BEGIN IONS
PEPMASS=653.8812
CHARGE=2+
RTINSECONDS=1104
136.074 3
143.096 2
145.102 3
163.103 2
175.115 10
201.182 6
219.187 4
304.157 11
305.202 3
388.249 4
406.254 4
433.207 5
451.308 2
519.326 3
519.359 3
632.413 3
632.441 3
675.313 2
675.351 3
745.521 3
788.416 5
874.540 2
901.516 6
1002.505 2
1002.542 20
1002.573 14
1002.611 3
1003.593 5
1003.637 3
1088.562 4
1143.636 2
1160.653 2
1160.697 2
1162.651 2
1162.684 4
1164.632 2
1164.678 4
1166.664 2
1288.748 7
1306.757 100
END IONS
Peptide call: [iTRAQ8plex]-TLILEEER (confidence 99%)
Molecular formula: C50[13C]7H99N14[15N]O19
Theoretical neutral mass: 1305.7447 Da
Precursor mass error: +2.4 ppm
Explained intensity: 53%
Bond coverage: 6 of 7
Organism: Arachis hypogaea
Matched peaks:
y2: 304.16
b1: 406.25
y3: 433.21
b3: 632.44
b4: 745.52
y6: 788.42
b5: 874.54
y7: 901.52
b6: 1003.59
p: 1306.76

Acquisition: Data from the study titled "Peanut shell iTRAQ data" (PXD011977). Derived from Arachis hypogaea. Conditions of this sample: run type: fraction series; material: shell; extract: high-pH reversed-phase peptide fraction; itraq channels: mixed treatment conditions. Protease for the digest: trypsin. The peptides were measured on TripleTOF 5600.